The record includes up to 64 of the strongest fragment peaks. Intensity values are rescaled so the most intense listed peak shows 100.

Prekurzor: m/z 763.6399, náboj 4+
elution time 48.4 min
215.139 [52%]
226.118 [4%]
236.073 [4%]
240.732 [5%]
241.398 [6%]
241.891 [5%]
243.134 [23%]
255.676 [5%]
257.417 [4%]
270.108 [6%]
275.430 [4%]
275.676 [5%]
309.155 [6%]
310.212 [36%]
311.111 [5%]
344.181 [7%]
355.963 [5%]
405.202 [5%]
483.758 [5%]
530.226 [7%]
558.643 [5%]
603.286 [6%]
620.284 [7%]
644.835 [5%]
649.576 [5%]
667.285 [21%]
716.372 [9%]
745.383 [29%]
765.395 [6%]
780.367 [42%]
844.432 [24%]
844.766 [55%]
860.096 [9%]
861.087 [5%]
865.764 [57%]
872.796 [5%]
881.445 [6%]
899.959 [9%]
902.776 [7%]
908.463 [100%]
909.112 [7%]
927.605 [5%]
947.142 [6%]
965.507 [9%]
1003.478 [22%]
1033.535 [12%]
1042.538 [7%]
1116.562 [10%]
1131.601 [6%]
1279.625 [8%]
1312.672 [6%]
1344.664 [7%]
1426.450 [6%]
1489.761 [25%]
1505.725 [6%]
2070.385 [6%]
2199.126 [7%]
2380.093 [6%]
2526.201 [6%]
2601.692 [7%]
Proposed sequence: ITLEPGDM[Oxidation]IHIPAGTPLYIVNRDENEK
Probability correct: 85%
Not ruled out: none of these (15%)
Elemental formula: C134H215N35O44S
Monoisotopic mass: 3050.5383 Da
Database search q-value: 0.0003
Measured neutral mass: 3050.530 Da
Explained peaks:
| m/z | ion |
|---|---|
| 215.14 | b2 |
| 226.12 | int. PAG |
| 243.13 | int. LE |
| 270.11 | int. PGD |
| 310.21 | b3-H2O |
| 344.18 | int. TLE |
| 530.23 | int. PGDM[Oxidation]I |
| 667.29 | int. PGDM[Oxidation]IH |
| 745.38 | y12++ |
| 865.76 | y23+++ |
| 899.96 | y16-NH3++ |
| 908.46 | y16++ |
| 1003.48 | y8 |
| 1033.54 | y18++ |
| 1116.56 | y9 |
| 1131.60 | b21++ |
| 1279.63 | y10 |
| 1489.76 | y12 |

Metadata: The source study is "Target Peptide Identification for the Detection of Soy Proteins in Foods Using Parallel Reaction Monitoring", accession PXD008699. Sample from Glycine max. Cleavage enzyme: trypsin. Setup: Q Exactive, HCD.